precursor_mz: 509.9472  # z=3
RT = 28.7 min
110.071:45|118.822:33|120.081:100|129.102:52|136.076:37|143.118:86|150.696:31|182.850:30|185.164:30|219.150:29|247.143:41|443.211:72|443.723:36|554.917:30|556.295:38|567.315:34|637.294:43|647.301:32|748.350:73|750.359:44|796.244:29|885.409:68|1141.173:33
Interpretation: GLFVLLHTSNPSSR
How sure: 90%
Modifications: none
Monoisotopic mass: 1526.8205 Da
Measured neutral mass: 1526.820 Da
Assigned peaks: {"Imm-H": 110.071, "Imm-F": 120.081, "a2": 143.118, "internal-FV": 247.143, "y8(2+)": 443.211, "y10(2+)": 556.295, "y6": 647.301, "y7": 748.350, "y8": 885.409}

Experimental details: Species sampled: Eubacterium maltosivorans. Eubacterium maltosivorans, a human gut bacterium, was grown on different quaternary amines (carnitine, choline, betaine) and a further condition to identify proteins such as trimethylamine methyltransferases and bacterial microcompartment proteins involved in their degradation. Each condition was done in two biological replicates and analysed by shotgun proteomics. Recorded for this sample: material: cells; medium: basal medium with 2.5 g/L peptone and 2.5 g/L yeast extract; treatment: carnitine; dose: 20 mM; time: late exponential phase. Proteins were subjected to digestion with trypsin. MS/MS on Orbitrap Exploris 480, fragmentation by HCD.